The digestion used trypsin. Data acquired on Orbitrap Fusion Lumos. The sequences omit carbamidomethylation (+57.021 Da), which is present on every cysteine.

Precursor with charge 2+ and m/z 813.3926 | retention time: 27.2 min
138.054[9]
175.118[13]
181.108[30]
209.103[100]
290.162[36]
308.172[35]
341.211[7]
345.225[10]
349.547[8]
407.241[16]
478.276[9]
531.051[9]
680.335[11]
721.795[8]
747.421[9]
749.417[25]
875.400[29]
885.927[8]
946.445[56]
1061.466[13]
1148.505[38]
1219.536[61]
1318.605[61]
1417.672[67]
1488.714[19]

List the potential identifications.
HAVVASDAGPCSEIGR (confident, 99%)

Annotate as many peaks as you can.
ion	m/z
y1	175.118
y3	345.225
y8	875.400
y9	946.445
y10	1061.466
y11	1148.505
y12	1219.536
y13	1318.605
y14	1417.672
y15	1488.714
b2	209.103
b3	308.172
b4	407.241
b5	478.276
b7	680.335
b3-H2O	290.162
a2	181.108

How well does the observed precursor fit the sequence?
The m/z calculates to 813.3887, so the error is +4.9 ppm.